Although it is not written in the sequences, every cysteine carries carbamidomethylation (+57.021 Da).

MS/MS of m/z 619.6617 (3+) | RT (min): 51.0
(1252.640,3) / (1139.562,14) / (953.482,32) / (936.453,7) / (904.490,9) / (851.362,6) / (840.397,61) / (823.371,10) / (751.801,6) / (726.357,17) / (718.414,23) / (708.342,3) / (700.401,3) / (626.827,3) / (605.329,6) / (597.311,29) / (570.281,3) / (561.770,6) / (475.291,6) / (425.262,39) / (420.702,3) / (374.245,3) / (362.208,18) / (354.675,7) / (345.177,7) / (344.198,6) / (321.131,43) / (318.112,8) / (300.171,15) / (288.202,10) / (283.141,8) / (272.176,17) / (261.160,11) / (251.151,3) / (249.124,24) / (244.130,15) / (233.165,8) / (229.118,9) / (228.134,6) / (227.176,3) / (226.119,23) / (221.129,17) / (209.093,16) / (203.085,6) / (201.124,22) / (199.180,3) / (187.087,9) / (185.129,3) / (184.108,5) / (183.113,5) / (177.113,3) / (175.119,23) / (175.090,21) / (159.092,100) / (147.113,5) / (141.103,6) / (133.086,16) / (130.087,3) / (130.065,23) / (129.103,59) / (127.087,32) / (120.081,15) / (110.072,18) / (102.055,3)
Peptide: DKTFLLWLNEGDHIR
Confidence in the match: 0.98
Mods: none
Elemental formula: C85H129N23O24
Monoisotopic mass: 1855.9581 Da
Error: +2.8 ppm
Matched intensity: 67%
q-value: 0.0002
Measured neutral mass: 1855.963 Da
Assignments: 175.119: y1, 288.202: y2, 425.262: y3, 597.311: y5, 726.357: y6, 840.397: y7, 420.702: y7²⁺, 953.482: y8, 1139.562: y9, 570.281: y9²⁺, 1252.640: y10, 626.827: y10²⁺, 244.130: b2, 345.177: b3, 605.329: b5, 718.414: b6, 904.490: b7, 708.342: y6-H2O, 354.675: y6-H2O²⁺, 823.371: y7-NH3, 936.453: y8-NH3, 561.770: y9-NH3²⁺, 226.119: b2-H2O, 700.401: b6-H2O, 199.180: internal LL-CO, 221.129: internal TF-CO, 227.176: internal LL, 228.134: internal LN, 233.165: internal FL-CO, 249.124: internal TF, 251.151: internal HI, 261.160: internal FL, 272.176: internal LW-CO, 300.171: internal LW, 344.198: internal TFL-H2O, 362.208: internal TFL, 374.245: internal FLL, 475.291: internal TFLL, 102.055: imm. E, 110.072: imm. H, 120.081: imm. F, 159.092: imm. W

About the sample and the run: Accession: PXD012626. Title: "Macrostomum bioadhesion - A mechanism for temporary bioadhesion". Species: Macrostomum lignano. The sample: strain: DV1; material: tail tissue; extract: deglycosylated. Protein digestion was performed with trypsin. Fragmentation: HCD; instrument: Q Exactive.